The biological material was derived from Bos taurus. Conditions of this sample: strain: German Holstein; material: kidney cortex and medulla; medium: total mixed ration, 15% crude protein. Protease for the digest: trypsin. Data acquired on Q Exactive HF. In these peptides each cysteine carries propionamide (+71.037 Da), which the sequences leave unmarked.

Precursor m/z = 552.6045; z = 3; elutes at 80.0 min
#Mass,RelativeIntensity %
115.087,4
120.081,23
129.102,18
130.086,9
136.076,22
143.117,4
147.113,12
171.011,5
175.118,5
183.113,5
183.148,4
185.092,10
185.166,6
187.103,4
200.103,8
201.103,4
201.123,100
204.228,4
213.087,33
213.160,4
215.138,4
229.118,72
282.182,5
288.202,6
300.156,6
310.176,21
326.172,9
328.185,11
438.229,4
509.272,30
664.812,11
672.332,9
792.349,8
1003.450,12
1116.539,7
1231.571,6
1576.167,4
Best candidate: DLVPDLSN(-nh3)FYAQYK
Match confidence: 0.70
Runners-up: anything else (confidence 0.30)
Measured neutral mass: 1654.792 Da
Annotated peaks: 147.113 [y1], 310.176 [y2], 438.229 [y3], 509.272 [y4], 672.332 [y5], 1003.450 [y8], 1116.539 [y9], 1231.571 [y10], 664.812 [y11²⁺], 229.118 [b2], 328.185 [b3], 129.102 [y1-H2O], 130.086 [y1-NH3], 201.123 [a2], 185.092 [int. PD-CO], 185.166 [int. LV-CO], 200.103 [int. AQ], 213.087 [int. PD], 213.160 [int. LV], 326.172 [int. PDL], 120.081 [imm F], 136.076 [imm Y]